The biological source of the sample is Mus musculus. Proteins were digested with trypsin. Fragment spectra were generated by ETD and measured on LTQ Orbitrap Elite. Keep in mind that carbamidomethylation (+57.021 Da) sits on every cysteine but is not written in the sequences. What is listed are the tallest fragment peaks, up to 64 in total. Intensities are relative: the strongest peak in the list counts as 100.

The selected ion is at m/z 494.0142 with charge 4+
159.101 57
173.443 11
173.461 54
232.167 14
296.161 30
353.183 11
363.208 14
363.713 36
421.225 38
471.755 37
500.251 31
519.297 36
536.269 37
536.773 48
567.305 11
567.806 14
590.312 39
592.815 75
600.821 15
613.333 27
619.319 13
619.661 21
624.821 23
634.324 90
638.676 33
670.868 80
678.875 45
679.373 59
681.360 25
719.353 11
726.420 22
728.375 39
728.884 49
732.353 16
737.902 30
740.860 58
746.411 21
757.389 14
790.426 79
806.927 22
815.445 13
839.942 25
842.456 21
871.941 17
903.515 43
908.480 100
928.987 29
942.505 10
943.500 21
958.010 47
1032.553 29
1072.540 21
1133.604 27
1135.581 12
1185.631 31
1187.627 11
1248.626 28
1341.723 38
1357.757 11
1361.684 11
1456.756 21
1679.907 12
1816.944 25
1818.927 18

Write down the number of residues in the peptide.
It contains 17 residues.

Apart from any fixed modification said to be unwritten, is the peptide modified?
Nope.

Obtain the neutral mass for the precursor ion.
Neutral mass = 4 × (m/z − 1.00728) = 1972.028 Da.

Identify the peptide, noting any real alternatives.
#1 TLMVGDRLETDILFGHR (prob. 99%)

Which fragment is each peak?
159.101: z1; 296.161: z2; 353.183: z3; 500.251: z4; 613.333: z5; 726.420: z6; 363.713: z6++; 421.225: z7++; 942.505: z8; 471.755: z8++; 536.269: z9++; 592.815: z10++; 670.868: z11++; 728.375: z12++; 871.941: z15++; 619.319: z16+++; 232.167: c2; 363.208: c3; 519.297: c5; 634.324: c6; 790.426: c7; 903.515: c8; 1032.553: c9; 1133.604: c10; 567.305: c10++; 1248.626: c11; 624.821: c11++; 681.360: c12++; 737.902: c13++; 839.942: c15++; 908.480: c16++; 842.456: z7+H; 943.500: z8+H; 1072.540: z9+H; 1185.631: z10+H; 1341.723: z11+H; 1456.756: z12+H; 536.773: z9++ isotope; 567.806: c10++ isotope

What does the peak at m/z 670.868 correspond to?
That's z11++ at m/z 670.868, in other words the last 11 residues (RLETDILFGHR), charge 2+.

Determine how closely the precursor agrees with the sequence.
Calculation gives m/z 494.0123, hence an error of +3.9 ppm.